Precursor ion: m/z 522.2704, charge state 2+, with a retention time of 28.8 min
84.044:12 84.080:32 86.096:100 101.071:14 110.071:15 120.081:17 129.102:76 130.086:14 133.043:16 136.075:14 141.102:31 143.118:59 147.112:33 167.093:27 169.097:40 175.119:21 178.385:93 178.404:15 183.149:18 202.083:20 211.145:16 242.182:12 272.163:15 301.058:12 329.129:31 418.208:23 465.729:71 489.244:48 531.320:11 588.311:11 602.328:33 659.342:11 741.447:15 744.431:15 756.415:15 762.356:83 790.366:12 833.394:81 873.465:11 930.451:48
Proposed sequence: IPAC(cam)IAGE(cam)R, 75%
Precursor neutral mass: 1042.526 Da
Fragment annotation: 175.119 y1; 418.208 y3; 489.244 y4; 602.328 y5; 762.356 y6; 833.394 y7; 930.451 y8; 465.729 y8++; 211.145 b2; 183.149 a2; 141.102 internal-PA-CO; 169.097 internal-PA; 329.129 internal-PAC(cam); 86.096 imm. L/I; 133.043 imm. C(cam)

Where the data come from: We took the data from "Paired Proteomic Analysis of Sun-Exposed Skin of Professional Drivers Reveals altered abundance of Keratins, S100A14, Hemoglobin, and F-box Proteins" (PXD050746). The material is from Homo sapiens. Sample details: material: facial skin (microdermabrasion sample). Digestion of the proteins employed trypsin. Acquired on Orbitrap Fusion Lumos with HCD.